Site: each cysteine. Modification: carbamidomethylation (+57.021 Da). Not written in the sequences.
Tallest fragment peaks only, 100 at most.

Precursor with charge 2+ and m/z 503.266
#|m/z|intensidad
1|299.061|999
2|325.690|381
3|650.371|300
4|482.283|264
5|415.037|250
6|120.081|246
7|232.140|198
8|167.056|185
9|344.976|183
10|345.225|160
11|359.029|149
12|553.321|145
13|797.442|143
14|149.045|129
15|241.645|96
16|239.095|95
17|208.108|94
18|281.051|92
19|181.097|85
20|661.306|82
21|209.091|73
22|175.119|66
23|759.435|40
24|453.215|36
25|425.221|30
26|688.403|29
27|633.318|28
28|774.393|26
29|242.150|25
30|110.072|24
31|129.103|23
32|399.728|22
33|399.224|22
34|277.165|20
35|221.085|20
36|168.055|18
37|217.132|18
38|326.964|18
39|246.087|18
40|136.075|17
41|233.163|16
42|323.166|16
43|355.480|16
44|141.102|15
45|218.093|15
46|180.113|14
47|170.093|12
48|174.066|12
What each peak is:
- y1 +R, 175.12
- y2 +G, 232.14
- y3 +I, 345.23
- y4 +H, 482.28
- y4^2, 241.65
- y5 +A, 553.32
- y5^2, 277.17
- y6 +P, 650.37
- y6^2, 325.69
- y7 +F, 797.44
- y7^2, 399.22
- b2 +[Gln->pyro-Glu]-QP, 209.09
- b4 +FP, 453.22
- b6 +AH, 661.31
- b7 +I, 774.39
- a2, 181.10
- a4, 425.22
- a6, 633.32
- imm. H, 110.07
- imm. F, 120.08
- y7^2+i, 399.73
Rank 1: [Gln->pyro-Glu]-QPFPAHIGR (prob. 99%)
Mods: cyclisation to pyroglutamate on the N-terminus
Elemental formula: C47H68N14O11
Calculated monoisotopic mass: 1004.5192 Da
Matched intensity: 49%
Protein: ARF GTPase-activating protein GIT2 (GIT2, Q14161)
Organism: Homo sapiens
Measured neutral mass: 1004.517 Da
Order not shown by the fragments: Q1-P2

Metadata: Sample organism: Homo sapiens. How were the ions fragmented? By HCD.